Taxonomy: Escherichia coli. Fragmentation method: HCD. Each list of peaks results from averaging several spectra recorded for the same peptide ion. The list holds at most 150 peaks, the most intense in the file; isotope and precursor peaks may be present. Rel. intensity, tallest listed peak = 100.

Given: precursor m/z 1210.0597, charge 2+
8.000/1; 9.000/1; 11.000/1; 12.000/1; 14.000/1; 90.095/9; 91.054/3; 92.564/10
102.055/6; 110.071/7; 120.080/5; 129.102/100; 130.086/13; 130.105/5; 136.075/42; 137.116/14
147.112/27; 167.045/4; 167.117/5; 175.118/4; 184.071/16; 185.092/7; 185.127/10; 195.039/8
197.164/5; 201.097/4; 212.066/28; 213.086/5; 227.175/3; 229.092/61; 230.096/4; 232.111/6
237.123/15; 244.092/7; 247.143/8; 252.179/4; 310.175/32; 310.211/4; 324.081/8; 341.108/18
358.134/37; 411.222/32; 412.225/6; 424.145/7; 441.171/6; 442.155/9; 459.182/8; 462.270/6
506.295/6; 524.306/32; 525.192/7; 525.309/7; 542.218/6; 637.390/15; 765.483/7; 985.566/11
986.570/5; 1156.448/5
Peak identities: 147.112 y1 +K; 310.175 y2 +Y; 411.222 y3 +T; 524.306 y4 +L; 637.390 y5 +I; 765.483 y6 +K; 985.566 y8 +GY; 229.092 b2 +NN; 358.134 b3 +E; 459.182 b4 +T; 1156.448 b10; 129.102 y1-H2O; 130.086 y1-NH3; 506.295 y4-H2O; 212.066 b2-NH3; 341.108 b3-NH3; 441.171 b4-H2O; 442.155 b4-NH3; 542.218 b5-H2O; 201.097 a2; 227.175 int. IL; 232.111 int. CK; 244.092 int. NE; 462.270 int. GYKI; 102.055 immonium E; 136.075 immonium Y; 130.105 y1-H2O isotope; 230.096 b2 isotope; 412.225 y3 isotope; 525.309 y4 isotope; 986.570 y8 isotope
Peptide: NNETTSCKYDYDGYKILTYK
Confidence: near certain, 99%
Next best: none
Mods: none
Formula: C107H159N25O37S
Theoretical neutral mass: 2418.1049 Da
Backbone bonds with an ion: 11 of 19
Species: Escherichia coli
Order not fixed by the main ion series: T5-D10, Y11-D12, G13-Y14